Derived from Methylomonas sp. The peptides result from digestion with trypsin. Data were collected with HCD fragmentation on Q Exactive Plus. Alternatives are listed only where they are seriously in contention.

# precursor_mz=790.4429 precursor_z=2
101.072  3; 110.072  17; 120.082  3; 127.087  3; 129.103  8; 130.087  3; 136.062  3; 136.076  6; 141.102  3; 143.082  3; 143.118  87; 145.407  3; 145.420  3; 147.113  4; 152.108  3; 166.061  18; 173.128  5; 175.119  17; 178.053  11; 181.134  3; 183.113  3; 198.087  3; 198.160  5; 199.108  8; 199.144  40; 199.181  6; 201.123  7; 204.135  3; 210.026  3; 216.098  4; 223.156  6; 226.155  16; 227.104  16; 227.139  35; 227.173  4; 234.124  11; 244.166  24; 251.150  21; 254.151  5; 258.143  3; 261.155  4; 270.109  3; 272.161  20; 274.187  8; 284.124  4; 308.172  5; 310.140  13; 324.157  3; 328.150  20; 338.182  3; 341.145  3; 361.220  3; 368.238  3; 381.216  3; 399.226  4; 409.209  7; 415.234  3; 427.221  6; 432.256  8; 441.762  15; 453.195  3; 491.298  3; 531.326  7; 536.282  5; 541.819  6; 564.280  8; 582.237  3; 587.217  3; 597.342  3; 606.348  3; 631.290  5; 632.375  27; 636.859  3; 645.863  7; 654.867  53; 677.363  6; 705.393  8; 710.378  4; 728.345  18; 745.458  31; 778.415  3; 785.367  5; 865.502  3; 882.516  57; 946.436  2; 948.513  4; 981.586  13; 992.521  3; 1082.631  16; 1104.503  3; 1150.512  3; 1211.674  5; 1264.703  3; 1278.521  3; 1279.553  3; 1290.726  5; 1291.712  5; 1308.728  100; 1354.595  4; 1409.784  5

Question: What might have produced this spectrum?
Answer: {"(cam)-LTPETVHLTVASVR": "85%"}

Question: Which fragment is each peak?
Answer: imm H 110.072; a1 143.118; TV-CO internal 173.128; y1 175.119; TV-H2O internal 183.113; TP internal 199.108; TV internal 201.123; HL-CO internal 223.156; PE internal 227.104; a2 244.166; HL internal 251.150; b2-H2O 254.151; VAS internal 258.143; b2 272.161; y2 274.187; TPE-H2O internal 310.140; TPE internal 328.150; TVH internal 338.182; y3 361.220; y4-NH3 415.234; PETV internal 427.221; y4 432.256; y8²⁺ 441.762; y9²⁺ 491.298; y5 531.326; y10²⁺ 541.819; PETVH internal 564.280; y11-H2O²⁺ 597.342; y6 632.375; y12-H2O²⁺ 645.863; y12²⁺ 654.867; PETVHL internal 677.363; y13²⁺ 705.393; y7 745.458; y8 882.516; b8 948.513; y9 981.586; y10 1082.631; y11 1211.674; y12-H2O 1290.726; y12-NH3 1291.712; y12 1308.728; y13 1409.784